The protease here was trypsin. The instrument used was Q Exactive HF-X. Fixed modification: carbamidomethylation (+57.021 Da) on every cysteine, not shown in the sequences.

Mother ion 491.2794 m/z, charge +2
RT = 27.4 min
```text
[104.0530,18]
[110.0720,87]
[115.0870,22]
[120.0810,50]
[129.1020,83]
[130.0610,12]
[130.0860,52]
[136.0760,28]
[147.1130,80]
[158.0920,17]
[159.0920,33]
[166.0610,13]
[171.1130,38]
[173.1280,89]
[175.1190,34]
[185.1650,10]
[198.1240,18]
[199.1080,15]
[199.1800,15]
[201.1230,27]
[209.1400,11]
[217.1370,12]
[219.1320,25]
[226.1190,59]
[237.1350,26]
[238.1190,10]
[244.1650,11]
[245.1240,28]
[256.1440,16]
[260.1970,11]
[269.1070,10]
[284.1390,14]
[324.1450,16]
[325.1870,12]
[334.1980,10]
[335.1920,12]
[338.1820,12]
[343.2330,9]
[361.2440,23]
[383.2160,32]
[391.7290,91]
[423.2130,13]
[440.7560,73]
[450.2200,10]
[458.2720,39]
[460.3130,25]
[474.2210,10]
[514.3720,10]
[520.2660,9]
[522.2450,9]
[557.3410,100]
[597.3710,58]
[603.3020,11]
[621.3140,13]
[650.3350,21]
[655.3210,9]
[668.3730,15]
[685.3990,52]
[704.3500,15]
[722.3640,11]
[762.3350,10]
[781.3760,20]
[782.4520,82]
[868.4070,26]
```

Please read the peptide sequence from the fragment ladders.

From precursor m/z 491.2794 and charge 2+, the neutral mass comes to 980.544 Da.

Beginning at water plus a proton (19.018), read the y ions from the C-terminus:
y1 147.1130: +128.0952 = K
y2 260.1970: +113.0840 = L/I
y3 361.2440: +101.0470 = T
y4 460.3130: +99.0690 = V
y5 597.3710: +137.0580 = H
Subtract the last y ion from the whole peptide (MH+): 384.18 = a gap of unknown composition

b series (read from the N-terminus; start 1.007, a proton):
b2 199.1080: +198.1007 = perhaps P + T (order unknown)
b4 522.2450: +323.1370 = perhaps H + W (order unknown)
b5 621.3140: +99.0690 = V
b6 722.3640: +101.0500 = T
The whole peptide (MH+ - H2O) lies 241.18 above the last b ion, matching perhaps K + L/I (order unknown)

Joining the ladders at b 199.1080 and y 597.3710: 186.08 = W

These steps get as far as [198.1007]WHVTLK, leaving the gaps open. I and L are not distinguished.

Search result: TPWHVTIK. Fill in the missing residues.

Gap 198.1007 -> TP (198.100)
Total: 980.544 Da calculated, 980.544 Da from the precursor.

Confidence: very high
Annotation: y1 147.1130, y2 260.1970, y3 361.2440, y4 460.3130, y5 597.3710, y7++ 440.7560, b2 199.1080, b4 522.2450, b5 621.3140, b6 722.3640, y1-H2O 129.1020, y1-NH3 130.0860, y3-H2O 343.2330, b5-H2O 603.3020, b6-H2O 704.3500, a2 171.1130, int HVT 338.1820, int WHV 423.2130, int PWHV 520.2660, Imm-H 110.0720, Imm-W 159.0920